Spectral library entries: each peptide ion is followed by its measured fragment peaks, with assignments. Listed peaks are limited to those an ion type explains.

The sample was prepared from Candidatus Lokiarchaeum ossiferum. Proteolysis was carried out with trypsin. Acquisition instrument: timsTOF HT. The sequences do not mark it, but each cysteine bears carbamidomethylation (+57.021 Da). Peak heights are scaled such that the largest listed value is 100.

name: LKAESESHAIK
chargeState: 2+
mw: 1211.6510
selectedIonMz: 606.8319
msms:
- mz: 441.721
  intensity: 24
  ion: "b8(2+)"
- mz: 468.300
  intensity: 16
  ion: "y4"
- mz: 477.737
  intensity: 33
  ion: "y9-17(2+)"
- mz: 555.329
  intensity: 10
  ion: "y5"
- mz: 597.822
  intensity: 28
  ion: "parent-18(2+)"
- mz: 684.370
  intensity: 11
  ion: "y6"
- mz: 771.407
  intensity: 10
  ion: "y7"
- mz: 882.427
  intensity: 16
  ion: "b8"
- mz: 971.479
  intensity: 100
  ion: "y9"
Assignment confidence: 99%

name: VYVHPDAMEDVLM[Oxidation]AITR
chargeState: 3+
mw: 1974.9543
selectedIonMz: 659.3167
msms:
- mz: 219.081
  intensity: 11
  ion: "int. M[Oxidation]A"
- mz: 276.163
  intensity: 10
  ion: "y2"
- mz: 360.707
  intensity: 37
  ion: "y6(2+)"
- mz: 389.253
  intensity: 9
  ion: "y3"
- mz: 460.289
  intensity: 49
  ion: "y4"
- mz: 521.739
  intensity: 8
  ion: "b9(2+)"
- mz: 523.271
  intensity: 8
  ion: "y9-18(2+)"
- mz: 543.321
  intensity: 9
  ion: "y5-64"
- mz: 579.251
  intensity: 17
  ion: "b10(2+)"
- mz: 607.323
  intensity: 79
  ion: "y5"
- mz: 685.324
  intensity: 11
  ion: "b12(2+)"
- mz: 685.827
  intensity: 11
  ion: "b12(2+)+i"
- mz: 720.407
  intensity: 100
  ion: "y6"
- mz: 739.344
  intensity: 9
  ion: "y13(2+)"
- mz: 782.373
  intensity: 10
  ion: "b7"
- mz: 913.427
  intensity: 13
  ion: "b8"
- mz: 934.504
  intensity: 16
  ion: "y8"
- mz: 1042.460
  intensity: 10
  ion: "b9"
- mz: 1157.497
  intensity: 37
  ion: "b10"
- mz: 1256.570
  intensity: 16
  ion: "b11"
Assignment confidence: 90%